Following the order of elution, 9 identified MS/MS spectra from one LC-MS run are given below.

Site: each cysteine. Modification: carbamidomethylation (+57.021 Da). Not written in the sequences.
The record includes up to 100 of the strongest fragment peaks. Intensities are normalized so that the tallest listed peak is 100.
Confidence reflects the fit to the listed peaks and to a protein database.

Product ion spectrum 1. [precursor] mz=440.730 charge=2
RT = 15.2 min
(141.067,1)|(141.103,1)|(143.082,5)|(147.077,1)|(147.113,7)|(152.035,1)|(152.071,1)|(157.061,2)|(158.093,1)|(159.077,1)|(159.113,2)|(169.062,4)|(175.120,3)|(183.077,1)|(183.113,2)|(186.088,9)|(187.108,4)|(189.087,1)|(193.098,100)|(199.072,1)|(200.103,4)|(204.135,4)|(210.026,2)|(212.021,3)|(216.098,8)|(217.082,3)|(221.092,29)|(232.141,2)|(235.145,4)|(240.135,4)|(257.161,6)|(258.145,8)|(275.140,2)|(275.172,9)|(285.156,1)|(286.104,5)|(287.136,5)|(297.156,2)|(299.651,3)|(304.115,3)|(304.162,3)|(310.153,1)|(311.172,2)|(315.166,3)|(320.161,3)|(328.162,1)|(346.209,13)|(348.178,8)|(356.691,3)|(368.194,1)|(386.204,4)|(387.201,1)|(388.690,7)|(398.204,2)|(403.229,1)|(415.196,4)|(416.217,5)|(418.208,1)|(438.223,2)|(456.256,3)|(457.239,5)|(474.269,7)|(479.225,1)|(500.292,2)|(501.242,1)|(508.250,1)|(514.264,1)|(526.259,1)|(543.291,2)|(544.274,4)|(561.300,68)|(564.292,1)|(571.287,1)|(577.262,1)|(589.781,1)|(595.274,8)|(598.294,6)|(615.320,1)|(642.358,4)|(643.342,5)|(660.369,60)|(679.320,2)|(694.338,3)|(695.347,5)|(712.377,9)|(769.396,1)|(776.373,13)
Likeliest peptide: GYVSQAQK (0.99)
Monoisotopic mass: 879.4450 Da | Intensity explained: 68% | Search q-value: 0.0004 | Order not shown by the fragments: G1-Y2
Explained peaks: y1 147.11, internal VS-CO 159.11, internal VS 187.11, a2 193.10, internal QA 200.10, internal SQ 216.10, b2 221.09, y2-H2O 257.16, y2-NH3 258.15, y2 275.17, internal SQA 287.14, internal VSQ-H2O 297.16, internal VSQ 315.17, b3 320.16, internal QAQ 328.16, y3 346.21, internal VSQA 386.20, internal SQAQ 415.20, y4-H2O 456.26, y4-NH3 457.24, y4 474.27, y5-H2O 543.29, y5-NH3 544.27, y5 561.30, y6-H2O 642.36, y6-NH3 643.34, y6 660.37

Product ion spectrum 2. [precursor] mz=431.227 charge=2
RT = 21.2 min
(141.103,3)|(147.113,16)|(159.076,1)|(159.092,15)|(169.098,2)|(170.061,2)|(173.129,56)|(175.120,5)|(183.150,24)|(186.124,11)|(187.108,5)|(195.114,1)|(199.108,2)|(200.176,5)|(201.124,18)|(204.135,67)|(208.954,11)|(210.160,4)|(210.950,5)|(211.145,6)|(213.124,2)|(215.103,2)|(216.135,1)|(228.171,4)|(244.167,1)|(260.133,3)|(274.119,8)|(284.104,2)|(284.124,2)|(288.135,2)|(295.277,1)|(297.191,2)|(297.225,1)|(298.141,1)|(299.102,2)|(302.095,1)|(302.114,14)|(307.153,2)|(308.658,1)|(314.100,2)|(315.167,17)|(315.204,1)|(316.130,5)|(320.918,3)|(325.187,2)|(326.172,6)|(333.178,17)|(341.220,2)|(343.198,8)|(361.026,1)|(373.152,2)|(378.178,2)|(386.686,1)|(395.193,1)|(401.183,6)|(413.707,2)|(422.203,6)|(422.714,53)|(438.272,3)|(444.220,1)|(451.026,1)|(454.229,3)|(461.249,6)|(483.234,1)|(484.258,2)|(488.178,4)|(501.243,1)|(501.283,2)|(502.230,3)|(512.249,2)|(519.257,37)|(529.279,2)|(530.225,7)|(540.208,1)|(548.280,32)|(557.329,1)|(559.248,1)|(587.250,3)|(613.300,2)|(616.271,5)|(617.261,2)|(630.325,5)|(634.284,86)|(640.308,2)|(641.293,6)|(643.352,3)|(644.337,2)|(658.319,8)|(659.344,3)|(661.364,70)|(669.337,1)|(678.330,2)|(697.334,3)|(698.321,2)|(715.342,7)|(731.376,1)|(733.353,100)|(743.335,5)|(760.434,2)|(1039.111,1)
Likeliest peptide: KVDWEGK (0.99)
Monoisotopic mass: 860.4392 Da | Intensity explained: 64% | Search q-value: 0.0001 | Order not shown by the fragments: none
Explained peaks: y1 147.11, immonium W 159.09, y2-H2O 186.12, y2-NH3 187.11, a2 200.18, y2 204.14, b2-H2O 210.16, b2-NH3 211.15, internal VD 215.10, b2 228.17, y4^2+ 260.13, internal DW-CO 274.12, internal WE-CO 288.14, internal DW 302.11, y3-H2O 315.17, a3 315.20, internal WE 316.13, b3-H2O 325.19, b3-NH3 326.17, y3 333.18, b3 343.20, internal WEG 373.15, internal VDW 401.18, parent-NH3^2+ 422.71, internal DWEG 488.18, y4-H2O 501.24, a4 501.28, y4-NH3 502.23, b4-NH3 512.25, y4 519.26, b4 529.28, internal VDWE 530.23, y5-H2O 616.27, y5-NH3 617.26, a5 630.33, y5 634.28, b5-H2O 640.31, b5-NH3 641.29, b5 658.32, b6-H2O 697.33, b6-NH3 698.32, b6 715.34, y6 733.35
Probably mixed in: TVISNATR, charge 2, m/z 431.24; its peaks: y1 175.12, b2 201.12, y4 461.25, y5 548.28, y6 661.36, y7 760.43

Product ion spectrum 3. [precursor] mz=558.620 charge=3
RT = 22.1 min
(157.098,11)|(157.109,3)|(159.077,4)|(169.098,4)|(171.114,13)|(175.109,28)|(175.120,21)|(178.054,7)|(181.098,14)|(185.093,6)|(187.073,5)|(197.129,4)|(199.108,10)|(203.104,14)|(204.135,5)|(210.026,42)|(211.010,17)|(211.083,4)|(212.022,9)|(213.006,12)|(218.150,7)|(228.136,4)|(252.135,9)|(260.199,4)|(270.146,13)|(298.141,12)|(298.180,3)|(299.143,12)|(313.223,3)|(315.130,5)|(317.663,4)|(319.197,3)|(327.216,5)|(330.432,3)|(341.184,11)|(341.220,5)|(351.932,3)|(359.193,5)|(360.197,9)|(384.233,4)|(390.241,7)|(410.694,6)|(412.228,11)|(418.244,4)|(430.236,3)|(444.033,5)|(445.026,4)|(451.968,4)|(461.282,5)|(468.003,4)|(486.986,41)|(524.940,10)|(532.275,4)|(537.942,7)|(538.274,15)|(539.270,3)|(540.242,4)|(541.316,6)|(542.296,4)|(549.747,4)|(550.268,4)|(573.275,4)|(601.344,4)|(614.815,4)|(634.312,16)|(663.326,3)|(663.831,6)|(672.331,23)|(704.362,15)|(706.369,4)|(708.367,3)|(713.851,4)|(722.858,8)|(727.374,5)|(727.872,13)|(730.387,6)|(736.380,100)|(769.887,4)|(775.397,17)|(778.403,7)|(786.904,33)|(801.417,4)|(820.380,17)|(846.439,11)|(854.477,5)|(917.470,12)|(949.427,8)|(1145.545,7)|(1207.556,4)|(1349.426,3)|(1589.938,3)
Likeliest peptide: TTGLRPVEGESERDK (0.99)
Monoisotopic mass: 1672.8380 Da | Intensity explained: 34% | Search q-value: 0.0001 | Order not shown by the fragments: G3-R5, P6-V7, G9-E10, S11-E12, R13-K15
Explained peaks: a2 175.11, b2-H2O 185.09, b2 203.10, y5^2+ 317.66, internal GLR 327.22, y7^2+ 410.69, y3 418.24, y14^3+ 524.94, y10^2+ 573.28, y5 634.31, y13-H2O^2+ 727.37, y13-NH3^2+ 727.87, y13^2+ 736.38, y14-NH3^2+ 778.40, y14^2+ 786.90, y7 820.38, b8 854.48, y8 949.43, y10 1145.55

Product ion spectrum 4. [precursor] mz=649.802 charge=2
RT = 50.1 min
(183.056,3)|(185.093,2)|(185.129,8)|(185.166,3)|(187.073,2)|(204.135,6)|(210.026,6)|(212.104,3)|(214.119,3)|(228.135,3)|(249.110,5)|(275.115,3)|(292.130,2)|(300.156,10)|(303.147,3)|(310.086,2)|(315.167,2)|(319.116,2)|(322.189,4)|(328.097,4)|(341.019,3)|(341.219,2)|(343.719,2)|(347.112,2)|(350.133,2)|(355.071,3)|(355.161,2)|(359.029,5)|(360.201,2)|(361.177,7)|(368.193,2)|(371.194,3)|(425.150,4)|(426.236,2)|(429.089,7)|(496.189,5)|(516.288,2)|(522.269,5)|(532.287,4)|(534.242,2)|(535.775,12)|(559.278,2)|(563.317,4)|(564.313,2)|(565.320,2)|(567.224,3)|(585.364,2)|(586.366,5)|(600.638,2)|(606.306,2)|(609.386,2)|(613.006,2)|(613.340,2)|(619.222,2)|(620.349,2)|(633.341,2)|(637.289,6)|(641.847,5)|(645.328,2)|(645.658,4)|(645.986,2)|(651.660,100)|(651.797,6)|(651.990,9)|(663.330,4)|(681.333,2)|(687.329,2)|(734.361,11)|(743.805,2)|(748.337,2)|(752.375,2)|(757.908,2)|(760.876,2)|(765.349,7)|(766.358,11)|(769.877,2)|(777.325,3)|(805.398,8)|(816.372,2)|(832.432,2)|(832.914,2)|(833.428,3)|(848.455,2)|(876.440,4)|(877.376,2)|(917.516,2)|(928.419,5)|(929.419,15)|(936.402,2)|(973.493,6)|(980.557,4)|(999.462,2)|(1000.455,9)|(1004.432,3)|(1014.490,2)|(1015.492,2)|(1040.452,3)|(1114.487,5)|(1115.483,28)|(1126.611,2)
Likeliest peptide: AIDAYQDAEFR (0.90)
Monoisotopic mass: 1297.5939 Da | Intensity explained: 10% | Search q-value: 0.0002 | Order not shown by the fragments: A1-I2, Q6-D7, A8-E9, F10-R11
Explained peaks: b2 185.13, b3 300.16, y2 322.19, b4 371.19, y4 522.27, y6 765.35, y7 928.42, y8 999.46, y9 1114.49

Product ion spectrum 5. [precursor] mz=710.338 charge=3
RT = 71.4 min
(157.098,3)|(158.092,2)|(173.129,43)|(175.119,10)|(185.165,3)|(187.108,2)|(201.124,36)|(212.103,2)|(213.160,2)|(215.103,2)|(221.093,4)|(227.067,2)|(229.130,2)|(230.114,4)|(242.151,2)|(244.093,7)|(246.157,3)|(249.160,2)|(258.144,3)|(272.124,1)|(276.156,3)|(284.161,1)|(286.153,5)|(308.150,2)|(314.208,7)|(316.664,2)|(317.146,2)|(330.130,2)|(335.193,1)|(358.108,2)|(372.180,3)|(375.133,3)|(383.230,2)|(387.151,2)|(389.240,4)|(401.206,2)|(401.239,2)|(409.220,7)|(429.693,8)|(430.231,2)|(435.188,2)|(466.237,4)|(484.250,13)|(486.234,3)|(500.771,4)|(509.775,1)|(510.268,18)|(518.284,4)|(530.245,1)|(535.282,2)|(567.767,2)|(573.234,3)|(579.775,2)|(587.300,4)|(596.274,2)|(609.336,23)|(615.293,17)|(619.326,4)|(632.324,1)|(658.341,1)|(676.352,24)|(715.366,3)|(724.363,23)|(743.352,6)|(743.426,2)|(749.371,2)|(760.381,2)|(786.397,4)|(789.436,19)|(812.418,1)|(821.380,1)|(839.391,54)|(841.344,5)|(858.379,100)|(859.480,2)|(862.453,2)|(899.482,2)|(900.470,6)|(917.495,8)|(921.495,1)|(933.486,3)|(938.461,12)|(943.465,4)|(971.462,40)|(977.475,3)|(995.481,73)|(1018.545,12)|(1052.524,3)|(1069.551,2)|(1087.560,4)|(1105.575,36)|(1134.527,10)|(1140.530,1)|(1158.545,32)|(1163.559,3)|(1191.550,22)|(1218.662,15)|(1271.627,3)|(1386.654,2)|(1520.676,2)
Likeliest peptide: REPTMQDLYGVDDVTYAR (0.99)
Monoisotopic mass: 2127.9895 Da | Intensity explained: 65% | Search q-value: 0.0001 | Order not shown by the fragments: R1-E2, P3-T4
Explained peaks: internal GV 157.10, y1-NH3 158.09, y1 175.12, internal VD-CO 187.11, internal VD 215.10, internal YG 221.09, y2-NH3 229.13, internal QD 244.09, y2 246.16, internal GVD 272.12, b2 286.15, b5^2+ 308.15, internal VDD 330.13, b6^2+ 372.18, internal MQD 375.13, internal GVDD 387.15, y3 409.22, b7^2+ 429.69, internal YGVD 435.19, b4-H2O 466.24, b4 484.25, b8^2+ 486.23, y4 510.27, b9^2+ 567.77, internal PTMQD 573.23, y10^2+ 579.78, a5 587.30, b10^2+ 596.27, y5 609.34, b5 615.29, y6 724.36, b6 743.35, y7-H2O 821.38, y7 839.39, b7 858.38, y8 938.46, a8 943.47, b8 971.46, y9-H2O 977.48, y9 995.48, b9 1134.53, y10-H2O 1140.53, y10 1158.55, a10 1163.56, b10 1191.55, y11 1271.63, y12 1386.65, b13 1520.68
Probably mixed in: SIISTQLGTELEK, charge 2, m/z 709.89; its peaks: b2 201.12, y2 276.16, b3 314.21, y3 389.24, b4 401.24, y4 518.28, y5 619.33, y6 676.35, b7 743.43, y7 789.44, y8 917.50, y9 1018.55, y10 1105.58, y11 1218.66

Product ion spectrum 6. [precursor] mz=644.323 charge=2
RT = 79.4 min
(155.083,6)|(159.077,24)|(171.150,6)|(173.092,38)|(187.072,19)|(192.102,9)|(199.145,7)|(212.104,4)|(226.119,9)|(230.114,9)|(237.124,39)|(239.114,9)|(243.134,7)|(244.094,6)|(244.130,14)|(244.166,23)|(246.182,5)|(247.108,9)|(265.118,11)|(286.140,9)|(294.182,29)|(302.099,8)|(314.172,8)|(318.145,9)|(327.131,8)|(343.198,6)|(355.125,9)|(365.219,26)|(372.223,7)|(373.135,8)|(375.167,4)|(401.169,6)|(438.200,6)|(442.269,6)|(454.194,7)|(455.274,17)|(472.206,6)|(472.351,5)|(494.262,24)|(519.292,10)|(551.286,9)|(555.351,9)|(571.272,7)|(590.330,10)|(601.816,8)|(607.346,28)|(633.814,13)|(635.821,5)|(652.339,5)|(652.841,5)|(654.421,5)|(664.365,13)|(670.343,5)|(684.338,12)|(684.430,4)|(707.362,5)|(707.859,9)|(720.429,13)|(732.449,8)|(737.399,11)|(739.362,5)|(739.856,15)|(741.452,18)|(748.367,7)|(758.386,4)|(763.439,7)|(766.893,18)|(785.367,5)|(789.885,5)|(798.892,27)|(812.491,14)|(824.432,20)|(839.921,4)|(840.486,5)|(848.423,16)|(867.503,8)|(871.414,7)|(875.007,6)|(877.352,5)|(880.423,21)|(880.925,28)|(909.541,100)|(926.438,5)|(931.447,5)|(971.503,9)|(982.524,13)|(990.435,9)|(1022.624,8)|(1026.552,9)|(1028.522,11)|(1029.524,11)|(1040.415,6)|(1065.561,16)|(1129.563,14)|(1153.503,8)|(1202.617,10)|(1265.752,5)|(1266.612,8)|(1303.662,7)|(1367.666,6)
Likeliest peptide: TGTGFSFAFGAPK (0.90)
Monoisotopic mass: 1286.6295 Da | Intensity explained: 13% | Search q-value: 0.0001 | Order not shown by the fragments: T1-G2, G10-A11, P12-K13
Explained peaks: b2 159.08, y2 244.17, y4 372.22, y5 519.29, y6 590.33, y7 737.40, y8 824.43, y9 971.50, y10 1028.52, y10 isotope 1029.52, y11 1129.56

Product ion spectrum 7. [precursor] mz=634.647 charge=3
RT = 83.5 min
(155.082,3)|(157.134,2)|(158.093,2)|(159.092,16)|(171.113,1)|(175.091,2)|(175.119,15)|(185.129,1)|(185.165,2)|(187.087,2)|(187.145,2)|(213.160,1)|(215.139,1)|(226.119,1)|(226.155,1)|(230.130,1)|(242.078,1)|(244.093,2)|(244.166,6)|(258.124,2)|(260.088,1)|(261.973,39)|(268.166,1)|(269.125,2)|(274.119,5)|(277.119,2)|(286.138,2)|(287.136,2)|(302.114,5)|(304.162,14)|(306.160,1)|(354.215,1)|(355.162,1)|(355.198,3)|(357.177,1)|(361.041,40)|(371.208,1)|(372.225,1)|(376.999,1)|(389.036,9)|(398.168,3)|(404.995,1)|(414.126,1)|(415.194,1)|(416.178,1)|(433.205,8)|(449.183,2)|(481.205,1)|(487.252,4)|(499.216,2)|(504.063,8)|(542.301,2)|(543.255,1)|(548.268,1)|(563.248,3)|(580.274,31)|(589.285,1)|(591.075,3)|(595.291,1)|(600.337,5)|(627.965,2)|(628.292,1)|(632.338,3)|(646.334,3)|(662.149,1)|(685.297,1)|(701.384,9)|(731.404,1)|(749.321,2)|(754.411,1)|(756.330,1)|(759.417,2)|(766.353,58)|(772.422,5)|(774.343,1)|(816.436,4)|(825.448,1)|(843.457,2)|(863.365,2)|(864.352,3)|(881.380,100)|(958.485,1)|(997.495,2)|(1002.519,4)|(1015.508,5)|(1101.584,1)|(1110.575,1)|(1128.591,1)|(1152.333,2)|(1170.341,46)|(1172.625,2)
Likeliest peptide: GSDGSIWALGDAATIDQPK (0.90)
Monoisotopic mass: 1900.9167 Da | Intensity explained: 14% | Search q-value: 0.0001 | Order not shown by the fragments: G1-D3, G4-A8, P18-K19
Explained peaks: immonium W 159.09, y2-H2O 226.16, b3-H2O 242.08, y2 244.17, b3 260.09, y3-H2O 354.22, y3-NH3 355.20, y3 372.23, y4 487.25, b6-H2O 499.22, y5 600.34, b7-H2O 685.30, y6 701.38, y7-H2O 754.41, b8-H2O 756.33, y7 772.42, b8 774.34, y8-H2O 825.45, y8 843.46, y9 958.49, y10-H2O 997.50, y10 1015.51, y11-H2O 1110.58, y11 1128.59

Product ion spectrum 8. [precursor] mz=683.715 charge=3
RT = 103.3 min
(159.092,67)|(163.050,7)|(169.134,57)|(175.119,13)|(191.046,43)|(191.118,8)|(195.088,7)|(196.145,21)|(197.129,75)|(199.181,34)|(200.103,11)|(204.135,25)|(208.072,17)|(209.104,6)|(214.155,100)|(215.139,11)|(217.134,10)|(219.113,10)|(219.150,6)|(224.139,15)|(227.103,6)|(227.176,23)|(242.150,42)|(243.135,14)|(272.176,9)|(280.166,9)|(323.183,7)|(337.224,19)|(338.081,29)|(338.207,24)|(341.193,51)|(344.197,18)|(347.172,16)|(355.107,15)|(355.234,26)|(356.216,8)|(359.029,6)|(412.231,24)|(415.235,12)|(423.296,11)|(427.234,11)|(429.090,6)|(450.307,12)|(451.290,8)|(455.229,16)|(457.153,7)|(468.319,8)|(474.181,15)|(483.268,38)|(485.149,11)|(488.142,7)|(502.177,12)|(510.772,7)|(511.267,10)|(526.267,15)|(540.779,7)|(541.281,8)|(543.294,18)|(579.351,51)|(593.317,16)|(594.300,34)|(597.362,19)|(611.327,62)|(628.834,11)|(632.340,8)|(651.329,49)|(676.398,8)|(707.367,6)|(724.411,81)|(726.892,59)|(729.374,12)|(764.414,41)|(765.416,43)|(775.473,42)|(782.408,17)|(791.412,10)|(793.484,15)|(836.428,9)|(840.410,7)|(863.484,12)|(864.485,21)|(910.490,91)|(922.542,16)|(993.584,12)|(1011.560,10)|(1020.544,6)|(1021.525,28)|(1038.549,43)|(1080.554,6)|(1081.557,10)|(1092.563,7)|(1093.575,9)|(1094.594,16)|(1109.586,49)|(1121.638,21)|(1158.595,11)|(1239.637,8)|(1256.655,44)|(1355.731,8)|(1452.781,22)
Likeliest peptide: QILIEPVFAQWIQAAHGK (0.99)
Monoisotopic mass: 2048.1207 Da | Intensity explained: 73% | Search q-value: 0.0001 | Order not shown by the fragments: Q1-I2, G17-K18
Explained peaks: immonium W 159.09, internal PV-CO 169.13, internal FA-CO 191.12, internal HG 195.09, internal PV 197.13, internal IL-CO 199.18, internal AQ 200.10, y2 204.14, internal AH 209.10, a2 214.16, internal IE-CO 215.14, internal FA 219.11, b2-H2O 224.14, internal EP 227.10, internal IL 227.18, b2 242.15, internal IE 243.14, y3-H2O 323.18, b3-H2O 337.22, b3-NH3 338.21, y3 341.19, internal PVF 344.20, internal FAQ 347.17, b3 355.23, internal LIE 356.22, y4 412.23, internal PVFA 415.24, b4-H2O 450.31, b4-NH3 451.29, b4 468.32, y5 483.27, y9-NH3^2+ 511.27, internal PVFAQ 543.29, b5-H2O 579.35, y6-NH3 594.30, b5 597.36, y6 611.33, y11^2+ 628.83, b6-H2O 676.40, y7 724.41, y13^2+ 726.89, internal PVFAQW 729.37, b7-H2O 775.47, y14-H2O^2+ 782.41, y14^2+ 791.41, b7 793.48, y8 910.49, b8-H2O 922.54, b9-H2O 993.58, y9-NH3 1021.53, y9 1038.55, y10-NH3 1092.56, y10-NH3 isotope 1093.58, y10 1109.59, b10-H2O 1121.64, y11-NH3 1239.64, y11 1256.66, y12 1355.73, y13 1452.78

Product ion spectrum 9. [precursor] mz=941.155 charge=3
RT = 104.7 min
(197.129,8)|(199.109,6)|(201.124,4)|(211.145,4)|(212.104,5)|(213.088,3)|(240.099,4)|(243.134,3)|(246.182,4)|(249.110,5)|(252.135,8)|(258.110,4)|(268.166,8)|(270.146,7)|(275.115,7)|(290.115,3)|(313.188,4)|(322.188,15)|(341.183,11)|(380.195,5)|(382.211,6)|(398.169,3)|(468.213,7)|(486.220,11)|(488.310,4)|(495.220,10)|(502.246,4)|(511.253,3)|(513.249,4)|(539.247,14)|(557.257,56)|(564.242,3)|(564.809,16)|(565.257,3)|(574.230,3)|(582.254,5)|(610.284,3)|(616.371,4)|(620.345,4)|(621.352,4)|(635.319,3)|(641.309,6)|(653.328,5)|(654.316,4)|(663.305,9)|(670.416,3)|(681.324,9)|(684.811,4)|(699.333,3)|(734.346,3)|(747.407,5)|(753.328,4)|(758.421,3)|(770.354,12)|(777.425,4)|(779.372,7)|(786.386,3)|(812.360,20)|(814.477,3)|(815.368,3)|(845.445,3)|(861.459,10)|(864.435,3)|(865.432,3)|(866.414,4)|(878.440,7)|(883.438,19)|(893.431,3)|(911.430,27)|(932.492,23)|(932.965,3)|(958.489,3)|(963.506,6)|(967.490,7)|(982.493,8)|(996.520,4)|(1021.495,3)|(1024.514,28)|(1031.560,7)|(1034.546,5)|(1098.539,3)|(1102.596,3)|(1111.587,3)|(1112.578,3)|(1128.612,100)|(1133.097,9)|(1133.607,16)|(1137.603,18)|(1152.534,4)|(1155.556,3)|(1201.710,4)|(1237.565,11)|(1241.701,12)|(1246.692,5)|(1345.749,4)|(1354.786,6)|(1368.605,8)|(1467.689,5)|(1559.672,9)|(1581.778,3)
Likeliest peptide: TDPTAAPPGQDSVMVLLPVANMQEIVK (0.99)
Monoisotopic mass: 2820.4402 Da | Intensity explained: 55% | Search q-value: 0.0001 | Order not shown by the fragments: T1-A5, P8-V13, E24-I25, V26-K27
Explained peaks: internal PV 197.13, internal PT 199.11, internal LP 211.15, internal DP 213.09, internal QE-H2O 240.10, internal EI 243.13, y2 246.18, internal PPG 252.14, internal QE 258.11, internal PVA 268.17, internal PTA 270.15, internal PTAA 341.18, internal PPGQ 380.20, internal PVAN 382.21, internal PGQD 398.17, b5-H2O 468.21, b5 486.22, y4 488.31, internal PPGQD 495.22, internal PVANM 513.25, b6-H2O 539.25, b6 557.26, y10^2+ 564.81, internal PPGQDS 582.25, y5 616.37, y11^2+ 621.35, internal PVANMQ 641.31, b7 654.32, y6 747.41, y7 861.46, y8 932.49, y9 1031.56, y10-NH3 1111.59, y10 1128.61, y21^2+ 1133.10, y21^2+ isotope 1133.61, b13 1237.57, y11 1241.70, y12 1354.79, b14 1368.61, b15 1467.69

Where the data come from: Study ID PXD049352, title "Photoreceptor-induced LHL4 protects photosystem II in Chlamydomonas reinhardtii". Origin (species): Chlamydomonas reinhardtii. The digest was prepared with trypsin. Data acquired on Orbitrap Exploris 480.